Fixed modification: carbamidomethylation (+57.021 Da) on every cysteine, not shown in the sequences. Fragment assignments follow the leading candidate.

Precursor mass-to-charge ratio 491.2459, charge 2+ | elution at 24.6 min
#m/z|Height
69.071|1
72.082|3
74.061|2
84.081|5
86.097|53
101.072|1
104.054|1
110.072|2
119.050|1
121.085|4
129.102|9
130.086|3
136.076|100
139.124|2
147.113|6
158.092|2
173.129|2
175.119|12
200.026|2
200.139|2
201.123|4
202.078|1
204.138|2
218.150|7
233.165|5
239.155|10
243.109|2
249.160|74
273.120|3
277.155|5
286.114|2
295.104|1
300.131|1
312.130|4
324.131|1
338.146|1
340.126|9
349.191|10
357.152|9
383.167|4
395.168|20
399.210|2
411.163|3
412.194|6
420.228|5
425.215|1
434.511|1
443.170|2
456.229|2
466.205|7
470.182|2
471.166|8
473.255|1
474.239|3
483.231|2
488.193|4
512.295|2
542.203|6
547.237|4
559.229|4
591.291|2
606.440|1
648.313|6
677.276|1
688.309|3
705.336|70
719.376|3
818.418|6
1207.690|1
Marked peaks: 147.113 is y1 | 218.150 is y2 | 349.191 is y3 | 420.228 is y4 | 591.291 is y6 | 648.313 is y7 | 705.336 is y8 | 818.418 is y9 | 277.155 is b2 | 129.102 is y1-H2O | 130.086 is y1-NH3 | 200.139 is y2-H2O | 201.123 is y2-NH3 | 688.309 is y8-NH3 | 249.160 is a2 | 243.109 is int. GNA | 286.114 is int. GGGN | 300.131 is int. GGNA | 84.081 is imm. K-NH3 | 86.097 is imm. L/I | 104.054 is imm. M | 136.076 is imm. Y
Possible sequences:
  YIGGGNAMAK	confident, 99%
Mods: none
Elemental formula: C42H68N12O13S
Error: +2.3 ppm
Cleavages seen: 8 of 9
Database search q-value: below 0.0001
Precursor neutral mass: 980.477 Da
Order taken from the database: G5-N6

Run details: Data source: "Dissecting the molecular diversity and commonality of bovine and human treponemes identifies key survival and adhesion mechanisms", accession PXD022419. Sample conditions: organism: Treponema phagedenis; material: cell pellet. Digestion: trypsin. MS instrument: Q Exactive.